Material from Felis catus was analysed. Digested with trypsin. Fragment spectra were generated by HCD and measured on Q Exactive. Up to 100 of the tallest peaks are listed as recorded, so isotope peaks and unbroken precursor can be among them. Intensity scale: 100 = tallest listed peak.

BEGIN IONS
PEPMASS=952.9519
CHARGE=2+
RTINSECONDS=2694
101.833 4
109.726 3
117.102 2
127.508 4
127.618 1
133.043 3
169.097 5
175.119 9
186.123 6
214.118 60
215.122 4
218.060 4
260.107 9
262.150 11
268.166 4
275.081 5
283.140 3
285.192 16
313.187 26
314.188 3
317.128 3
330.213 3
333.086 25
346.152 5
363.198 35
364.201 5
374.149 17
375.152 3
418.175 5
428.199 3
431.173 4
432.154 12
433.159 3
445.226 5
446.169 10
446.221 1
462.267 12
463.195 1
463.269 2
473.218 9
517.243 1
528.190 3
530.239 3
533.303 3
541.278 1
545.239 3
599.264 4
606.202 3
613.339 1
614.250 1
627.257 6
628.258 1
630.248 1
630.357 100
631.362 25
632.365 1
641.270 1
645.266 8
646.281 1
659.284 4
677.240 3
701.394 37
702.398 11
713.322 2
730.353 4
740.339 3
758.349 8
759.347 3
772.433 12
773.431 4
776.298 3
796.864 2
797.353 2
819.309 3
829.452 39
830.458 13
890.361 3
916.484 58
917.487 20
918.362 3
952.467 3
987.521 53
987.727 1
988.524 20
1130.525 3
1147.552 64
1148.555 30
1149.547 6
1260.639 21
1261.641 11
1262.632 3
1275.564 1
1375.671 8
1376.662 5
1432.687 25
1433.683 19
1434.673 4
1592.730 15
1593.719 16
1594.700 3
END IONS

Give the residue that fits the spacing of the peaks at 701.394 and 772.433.
The gap is 71.039, which matches alanine (A), residue mass 71.037.

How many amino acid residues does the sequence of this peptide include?
Peptide length = 20 residues.

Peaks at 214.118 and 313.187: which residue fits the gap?
The match is valine (V): gap 99.069, residue mass 99.068.

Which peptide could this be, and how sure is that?
GGVVC(cam)GDLC(cam)ASGAAPAVTSR (99%)

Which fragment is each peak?
immonium C(cam) (133.043); internal AP (169.097); y1 (175.119); a3 (186.123); b3 (214.118); b3 13C (215.122); internal C(cam)G (218.060); internal VC(cam) (260.107); y2 (262.150); internal PAV (268.166); a4 (285.192); b4 (313.187); b4 13C (314.188); internal VC(cam)G (317.128); internal C(cam)GD (333.086); y3 (363.198); y3 13C (364.201); internal VC(cam)GD (432.154); internal VC(cam)GD 13C (433.159); a5 (445.226); internal C(cam)GDL (446.169); y4 (462.267); y4 13C (463.269); b5 (473.218); b6 (530.239); y5 (533.303); b7-H2O (627.257); b7-H2O 13C (628.258); y6 (630.357); y6 13C (631.362); y6 13C2 (632.365); b7 (645.266); y7 (701.394); y7 13C (702.398); a8 (730.353); b8-H2O (740.339); b8 (758.349); b8 13C (759.347); y8 (772.433); y8 13C (773.431); y16 2+ (796.864); y9 (829.452); y9 13C (830.458); y10 (916.484); y10 13C (917.487); y11 (987.521); y11 13C (988.524); y12-NH3 (1130.525); y12 (1147.552); y12 13C (1148.555); y13 (1260.639); y13 13C (1261.641); y14 (1375.671); y15 (1432.687); y15 13C (1433.683)